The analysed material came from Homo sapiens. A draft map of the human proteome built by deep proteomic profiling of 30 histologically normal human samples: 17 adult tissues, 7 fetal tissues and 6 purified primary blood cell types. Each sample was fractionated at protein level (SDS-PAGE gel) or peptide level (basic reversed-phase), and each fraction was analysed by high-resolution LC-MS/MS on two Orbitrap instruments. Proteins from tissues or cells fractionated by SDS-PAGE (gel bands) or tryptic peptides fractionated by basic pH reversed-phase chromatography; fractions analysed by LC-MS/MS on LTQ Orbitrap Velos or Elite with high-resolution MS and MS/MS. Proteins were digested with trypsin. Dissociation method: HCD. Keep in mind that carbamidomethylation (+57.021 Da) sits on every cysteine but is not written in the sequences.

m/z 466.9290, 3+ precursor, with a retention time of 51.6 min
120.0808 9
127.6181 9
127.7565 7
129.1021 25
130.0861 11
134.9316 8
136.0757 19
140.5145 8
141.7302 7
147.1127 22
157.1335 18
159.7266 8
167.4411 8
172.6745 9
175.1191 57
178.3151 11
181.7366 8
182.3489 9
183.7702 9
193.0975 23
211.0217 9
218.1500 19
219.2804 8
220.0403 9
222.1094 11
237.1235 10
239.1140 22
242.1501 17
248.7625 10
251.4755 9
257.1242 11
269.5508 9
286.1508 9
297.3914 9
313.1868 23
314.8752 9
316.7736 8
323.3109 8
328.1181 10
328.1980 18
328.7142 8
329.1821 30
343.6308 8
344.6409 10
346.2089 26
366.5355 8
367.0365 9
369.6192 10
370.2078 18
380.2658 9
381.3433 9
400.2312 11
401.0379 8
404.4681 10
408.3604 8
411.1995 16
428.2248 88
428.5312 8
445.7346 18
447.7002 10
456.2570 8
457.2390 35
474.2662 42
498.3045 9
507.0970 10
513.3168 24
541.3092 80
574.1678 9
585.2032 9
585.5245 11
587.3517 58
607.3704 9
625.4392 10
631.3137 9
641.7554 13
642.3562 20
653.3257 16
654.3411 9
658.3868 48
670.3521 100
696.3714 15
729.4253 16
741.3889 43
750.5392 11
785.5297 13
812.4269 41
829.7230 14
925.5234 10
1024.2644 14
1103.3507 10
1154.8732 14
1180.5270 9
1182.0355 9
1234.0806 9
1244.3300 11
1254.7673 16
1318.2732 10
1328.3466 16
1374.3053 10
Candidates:
1. [Carbamyl]-RVELEAALQQAK | high, 99%
Calculated monoisotopic mass: 1397.7627 Da; Intensity explained: 52%; Protein: Keratin, type II cytoskeletal 4 (KRT4, P19013); Position in protein: 401-412; Taxon: Homo sapiens; Neutral mass: 1397.765 Da; Stretches of unproven order: R1-E3
Assigned peaks: {"670.3521": "b5", "428.2248": "b3", "541.3092": "b4", "587.3517": "y5", "658.3868": "y6", "741.3889": "b6", "474.2662": "y4", "812.4269": "b7", "457.2390": "y4-NH3", "329.1821": "y3-NH3", "346.2089": "y3", "129.1021": "y1-H2O", "513.3168": "a4", "313.1868": "internal-ALQ", "147.1127": "y1", "642.3562": "a5", "218.1500": "y2", "370.2078": "internal-LQQ", "328.1980": "y3-H2O", "242.1501": "internal-LQ", "729.4253": "y7", "411.1995": "b3-NH3", "653.3257": "b5-NH3", "257.1242": "internal-QQ", "400.2312": "a3", "130.0861": "y1-NH3", "456.2570": "y4-H2O"}